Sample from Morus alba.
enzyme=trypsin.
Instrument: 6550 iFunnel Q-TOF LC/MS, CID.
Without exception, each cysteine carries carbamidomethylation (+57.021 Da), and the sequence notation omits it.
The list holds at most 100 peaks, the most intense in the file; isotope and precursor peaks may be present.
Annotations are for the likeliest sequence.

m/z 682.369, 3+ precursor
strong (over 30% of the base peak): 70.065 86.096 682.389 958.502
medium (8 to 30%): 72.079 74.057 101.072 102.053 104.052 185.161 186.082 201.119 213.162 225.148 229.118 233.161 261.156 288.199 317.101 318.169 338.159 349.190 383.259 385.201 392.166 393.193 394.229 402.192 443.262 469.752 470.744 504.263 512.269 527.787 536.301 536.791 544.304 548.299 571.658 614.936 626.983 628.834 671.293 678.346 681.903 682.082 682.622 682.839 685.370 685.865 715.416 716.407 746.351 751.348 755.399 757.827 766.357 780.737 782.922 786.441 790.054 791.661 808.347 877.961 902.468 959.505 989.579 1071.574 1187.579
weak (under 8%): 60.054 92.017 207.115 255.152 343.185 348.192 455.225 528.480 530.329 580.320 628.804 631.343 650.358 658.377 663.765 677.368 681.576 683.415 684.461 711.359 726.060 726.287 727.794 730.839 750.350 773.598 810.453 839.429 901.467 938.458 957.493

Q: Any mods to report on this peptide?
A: No reportable modification.

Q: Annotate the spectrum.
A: 288.199 (y2 +IR) | 530.329 (y4 +LE) | 658.377 (y5 +Q) | 715.416 (y6 +G) | 786.441 (y7 +A) | 901.467 (y8 +D) | 958.502 (y9 +G) | 1071.574 (y10 +L) | 536.301 (y10^2) | 261.156 (b2 +FL) | 348.192 (b3 +S) | 548.299 (b5 +VT) | 470.744 (y9-H2O^2) | 527.787 (y10-NH3^2) | 233.161 (a2) | 70.065 (imm(P)) | 72.079 (imm(V)) | 86.096 (imm(L/I)) | 102.053 (imm(E)) | 959.505 (y9 M+1)

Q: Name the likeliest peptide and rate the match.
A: FLSVTEPSLLGDAGQLEIR
Confidence: near certain

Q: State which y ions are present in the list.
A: y2, y4, y5, y6, y7, y8, y9 and y10.

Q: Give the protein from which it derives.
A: Endoplasmin-like protein (L484_026500, W9QZ15, Morus notabilis), residues 127 to 145.

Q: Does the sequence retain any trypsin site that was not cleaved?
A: The peptide contains none.

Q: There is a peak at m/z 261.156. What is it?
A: m/z 261.156 represents b2, namely the first 2 residues (FL), charge 1+.